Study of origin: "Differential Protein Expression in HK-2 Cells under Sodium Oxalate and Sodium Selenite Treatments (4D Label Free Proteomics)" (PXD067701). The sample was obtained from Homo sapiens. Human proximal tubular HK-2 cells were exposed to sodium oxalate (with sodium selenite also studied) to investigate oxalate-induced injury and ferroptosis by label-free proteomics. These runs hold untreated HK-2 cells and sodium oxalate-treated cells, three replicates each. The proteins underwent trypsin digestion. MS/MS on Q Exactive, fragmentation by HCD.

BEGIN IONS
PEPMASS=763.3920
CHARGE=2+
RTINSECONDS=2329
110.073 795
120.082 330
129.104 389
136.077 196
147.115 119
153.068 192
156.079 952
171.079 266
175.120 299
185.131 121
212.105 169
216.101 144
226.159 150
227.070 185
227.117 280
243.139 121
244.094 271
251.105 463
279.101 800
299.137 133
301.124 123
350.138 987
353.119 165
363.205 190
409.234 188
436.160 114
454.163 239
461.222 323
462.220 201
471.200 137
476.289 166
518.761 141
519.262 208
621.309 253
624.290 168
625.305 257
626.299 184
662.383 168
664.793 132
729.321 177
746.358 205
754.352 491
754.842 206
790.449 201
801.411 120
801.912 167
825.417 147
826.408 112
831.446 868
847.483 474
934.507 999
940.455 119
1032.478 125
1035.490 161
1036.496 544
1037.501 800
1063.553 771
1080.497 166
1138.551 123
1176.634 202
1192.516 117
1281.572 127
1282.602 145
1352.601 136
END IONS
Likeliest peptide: DYALESGGASVISTR [99%]
Modifications: none
Molecular formula: C64H104N18O25
Theoretical neutral mass: 1524.7420 Da
Cleavages seen: 10 of 14
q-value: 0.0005
Source protein: SUN domain-containing protein 2 (SUN2, Q9UH99)
Species: Homo sapiens
Neutral mass: 1524.769 Da
Order not fixed by the main ion series: D1-Y2, G8-A9, S10-V11, S13-T14
Matched peaks: 175.120 [y1 +R] | 363.205 [y3 +ST] | 476.289 [y4 +I] | 662.383 [y6 +SV] | 790.449 [y8 +GA] | 847.483 [y9 +G] | 934.507 [y10 +S] | 1063.553 [y11 +E] | 1176.634 [y12 +L] | 279.101 [b2 +DY] | 350.138 [b3 +A] | 1032.478 [b11-H2O] | 251.105 [a2] | 216.101 [GAS internal] | 136.077 [imm Y]